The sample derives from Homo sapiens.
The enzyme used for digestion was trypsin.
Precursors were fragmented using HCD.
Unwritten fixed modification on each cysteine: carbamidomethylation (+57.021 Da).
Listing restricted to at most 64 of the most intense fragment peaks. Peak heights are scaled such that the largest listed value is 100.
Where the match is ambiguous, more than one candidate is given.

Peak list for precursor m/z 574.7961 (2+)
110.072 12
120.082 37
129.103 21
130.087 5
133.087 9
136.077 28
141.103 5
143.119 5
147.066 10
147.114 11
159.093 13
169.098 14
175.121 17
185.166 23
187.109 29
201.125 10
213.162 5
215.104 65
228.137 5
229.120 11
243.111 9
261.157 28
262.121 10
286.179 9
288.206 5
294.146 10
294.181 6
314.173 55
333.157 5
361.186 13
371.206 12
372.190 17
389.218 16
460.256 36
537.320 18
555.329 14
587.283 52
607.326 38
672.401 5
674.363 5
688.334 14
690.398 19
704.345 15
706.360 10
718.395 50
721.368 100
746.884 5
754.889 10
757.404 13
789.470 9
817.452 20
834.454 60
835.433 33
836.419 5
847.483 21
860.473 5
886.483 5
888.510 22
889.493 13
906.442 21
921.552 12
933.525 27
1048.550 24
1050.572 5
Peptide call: VDVINFAQNK via the M+1 peak
How sure: high, 90%
PTMs: none | Elemental formula: C51H82N14O16 | Explained intensity: 56% | Backbone bonds with an ion: 9 of 9 | Taxon: Homo sapiens | Order not fixed by the main ion series: none
Peak labels:
721.368 y6
215.104 b2
834.454 y7
314.173 b3
607.326 y5
120.082 immonium F
460.256 y4
187.109 a2
261.157 y2
933.525 y8
1048.550 y9
185.166 int VI-CO
129.103 y1-H2O
372.190 y3-NH3
389.218 y3
704.345 y6-NH3
361.186 y6^2+
371.206 y3-H2O
147.114 y1
262.121 int NF
243.111 int QN
286.179 a3
333.157 int NFA
228.137 int IN
213.162 int VI
130.087 y1-NH3